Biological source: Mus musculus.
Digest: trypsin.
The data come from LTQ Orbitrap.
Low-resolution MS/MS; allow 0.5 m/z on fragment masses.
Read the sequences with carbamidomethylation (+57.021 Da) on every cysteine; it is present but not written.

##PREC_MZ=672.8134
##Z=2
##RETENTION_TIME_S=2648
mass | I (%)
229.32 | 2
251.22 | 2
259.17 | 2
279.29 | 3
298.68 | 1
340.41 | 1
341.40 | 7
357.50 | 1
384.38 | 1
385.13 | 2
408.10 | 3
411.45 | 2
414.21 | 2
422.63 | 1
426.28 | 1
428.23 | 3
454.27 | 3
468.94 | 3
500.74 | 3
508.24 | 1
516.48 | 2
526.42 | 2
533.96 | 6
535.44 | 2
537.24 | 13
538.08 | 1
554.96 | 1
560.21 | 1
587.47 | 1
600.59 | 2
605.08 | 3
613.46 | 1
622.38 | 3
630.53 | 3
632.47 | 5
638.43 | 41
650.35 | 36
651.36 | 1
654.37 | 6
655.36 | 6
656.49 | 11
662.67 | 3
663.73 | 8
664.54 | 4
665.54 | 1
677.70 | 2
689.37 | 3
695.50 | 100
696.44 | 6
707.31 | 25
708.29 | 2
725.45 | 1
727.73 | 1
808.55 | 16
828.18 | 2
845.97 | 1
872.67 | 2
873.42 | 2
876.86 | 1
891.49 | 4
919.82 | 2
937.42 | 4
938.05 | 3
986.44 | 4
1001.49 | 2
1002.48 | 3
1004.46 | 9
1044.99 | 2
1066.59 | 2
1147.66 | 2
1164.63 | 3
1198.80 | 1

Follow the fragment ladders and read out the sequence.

Charge 2+ and m/z 672.8134 put the neutral mass of the precursor at 1343.612 Da.

y series (read from the C-terminus; start 19.018, water plus a proton):
y ion 341.40: +322.38 = residues left unassigned
y ion 454.27: +112.87 = L/I
y ion 638.43: +184.16 = maybe A + L/I, or P + S; order not shown
y ion 695.50: +57.07 = G
y ion 808.55: +113.05 = L/I
y ion 937.42: +128.87 = E
y ion 1066.59: +129.17 = E
The whole peptide (MH+) lies 278.03 above the last y ion, matching maybe D + Y, or F + M, or M + M(+15.99); order not shown

b series from the N-terminal end, starting value H+ (1.007):
b2 279.29: +278.28 = maybe D + Y, or F + M, or M + M(+15.99); order not shown
b3 408.10: +128.81 = E
b4 537.24: +129.14 = E
b5 650.35: +113.11 = L/I
b6 707.31: +56.96 = G
b8 891.49: +184.18 = maybe A + L/I, or P + S; order not shown
b9 1004.46: +112.97 = L/I
b10 1164.63: +160.17 = C(+57.02)
Going from the last b ion to the whole peptide (MH+ minus water): 161.98 = residues left unassigned

Sequence with mass gaps: (278.28 Da)EELG(184.18 Da)LC(161.98 Da). Mass does not tell L from I, so L stands for either.

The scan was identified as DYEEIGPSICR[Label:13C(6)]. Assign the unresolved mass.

DY weighs 278.090, for the gap of 278.28.
PS weighs 184.085, for the gap of 184.18.
R[Label:13C(6)] weighs 162.121, for the gap of 161.98.
Calculated mass 1343.612 Da; observed 1343.612 Da.

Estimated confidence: high
Peaks accounted for:
695.50	y6
638.43	y5
650.35	b5
707.31	b6
808.55	y7
537.24	b4
1004.46	b9
663.73	parent-18(2+)
341.40	y2
533.96	y9(2+)
696.44	y6 13C
632.47	b5-18
986.44	b9-18
891.49	b8
937.42	y8
454.27	y3
408.10	b3
622.38	a5
279.29	b2
689.37	b6-18
1164.63	b10
873.42	b8-18
1066.59	y9
708.29	b6 13C
251.22	a2
651.36	b5 13C
538.08	b4 13C